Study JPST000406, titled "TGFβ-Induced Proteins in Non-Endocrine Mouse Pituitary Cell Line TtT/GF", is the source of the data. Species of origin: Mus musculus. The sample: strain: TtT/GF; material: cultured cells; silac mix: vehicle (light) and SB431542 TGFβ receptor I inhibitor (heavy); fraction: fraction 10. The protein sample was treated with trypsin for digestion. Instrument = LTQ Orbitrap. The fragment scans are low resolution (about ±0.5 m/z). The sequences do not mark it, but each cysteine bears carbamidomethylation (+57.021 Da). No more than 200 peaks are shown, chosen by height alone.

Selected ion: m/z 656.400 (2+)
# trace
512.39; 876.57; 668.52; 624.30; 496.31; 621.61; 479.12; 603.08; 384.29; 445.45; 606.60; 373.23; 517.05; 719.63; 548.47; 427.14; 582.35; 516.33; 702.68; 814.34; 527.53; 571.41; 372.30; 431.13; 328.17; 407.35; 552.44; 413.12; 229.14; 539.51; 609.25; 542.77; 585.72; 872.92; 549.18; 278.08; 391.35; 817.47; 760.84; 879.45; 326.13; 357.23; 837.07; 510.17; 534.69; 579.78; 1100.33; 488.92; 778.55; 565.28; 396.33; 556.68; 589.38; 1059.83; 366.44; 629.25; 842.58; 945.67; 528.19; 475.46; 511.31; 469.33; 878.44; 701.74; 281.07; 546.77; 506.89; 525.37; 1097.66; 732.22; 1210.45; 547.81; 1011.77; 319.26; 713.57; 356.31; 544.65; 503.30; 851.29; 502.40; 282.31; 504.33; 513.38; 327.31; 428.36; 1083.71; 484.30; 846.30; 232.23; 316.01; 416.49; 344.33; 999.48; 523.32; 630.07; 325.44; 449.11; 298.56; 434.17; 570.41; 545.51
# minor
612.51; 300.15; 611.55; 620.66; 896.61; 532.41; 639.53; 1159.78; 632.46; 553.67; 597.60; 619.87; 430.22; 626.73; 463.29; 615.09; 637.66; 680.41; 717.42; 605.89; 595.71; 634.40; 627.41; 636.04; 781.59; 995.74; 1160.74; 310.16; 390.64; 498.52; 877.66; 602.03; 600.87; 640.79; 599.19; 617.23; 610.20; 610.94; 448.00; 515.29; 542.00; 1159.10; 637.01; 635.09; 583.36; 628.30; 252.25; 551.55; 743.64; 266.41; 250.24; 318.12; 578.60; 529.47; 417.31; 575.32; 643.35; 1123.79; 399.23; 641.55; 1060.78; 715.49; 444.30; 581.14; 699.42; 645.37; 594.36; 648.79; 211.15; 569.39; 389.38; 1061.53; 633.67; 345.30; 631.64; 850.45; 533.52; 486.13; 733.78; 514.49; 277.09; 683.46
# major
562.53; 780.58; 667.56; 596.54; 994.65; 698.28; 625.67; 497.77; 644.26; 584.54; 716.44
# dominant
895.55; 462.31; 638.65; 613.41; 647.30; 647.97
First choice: TSEVDLAK(+6)PLVK(+6), probability 0.99
PTMs: a heavy SILAC label on K8 and a heavy SILAC label on K12
Calculated monoisotopic mass: 1310.7848 Da
Share of listed intensity explained: 38%
Source protein: Programmed cell death 6-interacting protein (Pdcd6ip, Q9WU78)
Protein positions: 12-23
Observed mass: 1310.785 Da
Fragment matches:
m/z 252.25: y2
m/z 300.15: b3-H2O
m/z 318.12: b3
m/z 399.23: b4-H2O
m/z 417.31: b4
m/z 462.31: y4
m/z 463.29: y4 13C
m/z 532.41: b5
m/z 533.52: b5 13C
m/z 562.53: y10++
m/z 596.54: y5
m/z 597.60: y5 13C
m/z 605.89: y11++
m/z 627.41: b6-H2O
m/z 647.30: precursor-H2O++
m/z 667.56: y6
m/z 668.52: y6 13C
m/z 716.44: b7
m/z 717.42: b7 13C
m/z 780.58: y7
m/z 781.59: y7 13C
m/z 850.45: b8
m/z 851.29: b8 13C
m/z 877.66: y8-H2O
m/z 895.55: y8
m/z 896.61: y8 13C
m/z 994.65: y9
m/z 995.74: y9 13C
m/z 1123.79: y10
m/z 1159.78: b11
m/z 1160.74: b11 13C